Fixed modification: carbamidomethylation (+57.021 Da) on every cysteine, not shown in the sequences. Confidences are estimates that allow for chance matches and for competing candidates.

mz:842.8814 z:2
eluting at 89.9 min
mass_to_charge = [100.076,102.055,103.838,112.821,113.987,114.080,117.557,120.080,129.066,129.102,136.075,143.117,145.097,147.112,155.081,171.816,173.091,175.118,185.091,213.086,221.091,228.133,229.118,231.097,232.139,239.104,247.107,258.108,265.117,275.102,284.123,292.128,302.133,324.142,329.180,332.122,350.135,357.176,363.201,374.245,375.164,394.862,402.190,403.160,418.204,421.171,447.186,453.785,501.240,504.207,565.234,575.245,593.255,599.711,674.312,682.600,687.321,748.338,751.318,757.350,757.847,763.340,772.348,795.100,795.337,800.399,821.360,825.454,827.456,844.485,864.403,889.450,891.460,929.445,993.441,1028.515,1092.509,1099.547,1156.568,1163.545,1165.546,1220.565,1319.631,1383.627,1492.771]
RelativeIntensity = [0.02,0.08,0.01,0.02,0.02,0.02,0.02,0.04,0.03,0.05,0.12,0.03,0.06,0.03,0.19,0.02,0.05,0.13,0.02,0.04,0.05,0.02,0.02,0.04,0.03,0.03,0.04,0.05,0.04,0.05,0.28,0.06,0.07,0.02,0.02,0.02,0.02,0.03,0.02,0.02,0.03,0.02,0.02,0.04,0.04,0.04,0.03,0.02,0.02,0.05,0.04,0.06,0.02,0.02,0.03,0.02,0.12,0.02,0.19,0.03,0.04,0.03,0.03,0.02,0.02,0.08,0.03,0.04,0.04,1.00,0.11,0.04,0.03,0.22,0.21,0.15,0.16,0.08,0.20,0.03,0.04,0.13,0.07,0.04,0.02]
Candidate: ATEYGAVEIWM(+15.99)NER (0.99)
Mods: oxidation on M11; Theoretical neutral mass: 1683.7563 Da; Neutral mass: 1683.748 Da; Order not fixed by the main ion series: A1-T2, N12-E13
Peak labels:
* 102.06 = Imm-E
* 136.08 = Imm-Y
* 145.10 = a(2)
* 155.08 = b(2)-H2O
* 173.09 = b(2)
* 175.12 = y(1)
* 228.13 = internal GAV
* 284.12 = b(3)-H2O
* 292.13 = internal YGA
* 302.13 = b(3)
* 332.12 = internal EYG-H2O
* 350.14 = internal EYG
* 357.18 = internal GAVE
* 418.20 = y(3)
* 421.17 = internal EYGA
* 447.19 = b(4)-H2O
* 501.24 = y(4)-CH4SO
* 504.21 = b(5)-H2O
* 565.23 = y(4)
* 575.25 = b(6)-H2O
* 593.26 = b(6)
* 674.31 = b(7)-H2O
* 687.32 = y(5)-CH4SO
* 751.32 = y(5)
* 800.40 = y(6)-CH4SO
* 821.36 = b(8)
* 864.40 = y(6)
* 929.45 = y(7)-CH4SO
* 993.44 = y(7)
* 1028.52 = y(8)-CH4SO
* 1092.51 = y(8)
* 1099.55 = y(9)-CH4SO
* 1156.57 = y(10)-CH4SO
* 1163.55 = y(9)
* 1220.57 = y(10)
* 1319.63 = y(11)-CH4SO
* 1383.63 = y(11)

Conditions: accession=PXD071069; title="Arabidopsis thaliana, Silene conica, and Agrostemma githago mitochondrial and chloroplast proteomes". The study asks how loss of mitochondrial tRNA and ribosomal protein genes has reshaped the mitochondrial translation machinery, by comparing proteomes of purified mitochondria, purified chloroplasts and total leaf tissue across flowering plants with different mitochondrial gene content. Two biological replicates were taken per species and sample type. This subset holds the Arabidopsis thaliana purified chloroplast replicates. Protein digestion was performed with trypsin. Which instrument and fragmentation? Q Exactive HF and HCD.